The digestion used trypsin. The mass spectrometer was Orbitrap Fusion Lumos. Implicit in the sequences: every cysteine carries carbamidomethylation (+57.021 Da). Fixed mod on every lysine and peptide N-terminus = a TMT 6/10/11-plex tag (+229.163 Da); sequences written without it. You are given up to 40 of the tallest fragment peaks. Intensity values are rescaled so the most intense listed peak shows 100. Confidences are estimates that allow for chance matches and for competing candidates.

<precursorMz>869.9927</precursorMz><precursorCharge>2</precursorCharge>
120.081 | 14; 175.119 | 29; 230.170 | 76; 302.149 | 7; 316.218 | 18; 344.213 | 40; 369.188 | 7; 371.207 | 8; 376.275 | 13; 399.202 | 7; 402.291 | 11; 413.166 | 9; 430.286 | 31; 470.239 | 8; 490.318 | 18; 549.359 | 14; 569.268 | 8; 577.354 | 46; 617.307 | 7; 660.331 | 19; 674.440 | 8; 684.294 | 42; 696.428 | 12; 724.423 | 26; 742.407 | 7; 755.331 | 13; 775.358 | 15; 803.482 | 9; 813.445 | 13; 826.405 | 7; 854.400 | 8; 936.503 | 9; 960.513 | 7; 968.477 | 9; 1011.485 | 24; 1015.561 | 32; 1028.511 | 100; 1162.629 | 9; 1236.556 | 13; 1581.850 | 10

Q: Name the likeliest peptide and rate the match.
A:
- SLFFPDEAINK (secure)

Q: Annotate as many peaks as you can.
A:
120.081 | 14 imm F; 175.119 | 29 n/a; 230.170 | 76 intact tag; 302.149 | 7 n/a; 316.218 | 18 n/a; 344.213 | 40 n/a; 369.188 | 7 n/a; 371.207 | 8 n/a; 376.275 | 13 y1; 399.202 | 7 n/a; 402.291 | 11 a2; 413.166 | 9 internal PDEA; 430.286 | 31 b2; 470.239 | 8 n/a; 490.318 | 18 y2; 549.359 | 14 a3; 569.268 | 8 n/a; 577.354 | 46 b3; 617.307 | 7 n/a; 660.331 | 19 n/a; 674.440 | 8 y4; 684.294 | 42 n/a; 696.428 | 12 a4; 724.423 | 26 b4; 742.407 | 7 n/a; 755.331 | 13 n/a; 775.358 | 15 n/a; 803.482 | 9 y5; 813.445 | 13 n/a; 826.405 | 7 n/a; 854.400 | 8 n/a; 936.503 | 9 b6; 960.513 | 7 n/a; 968.477 | 9 n/a; 1011.485 | 24 n/a; 1015.561 | 32 y7; 1028.511 | 100 n/a; 1162.629 | 9 y8; 1236.556 | 13 n/a; 1581.850 | 10 n/a

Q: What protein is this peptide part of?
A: Glutamate--cysteine ligase catalytic subunit (Gclc, P97494), residues 172 to 182.

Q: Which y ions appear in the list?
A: y1, y2, y4, y5, y7 and y8.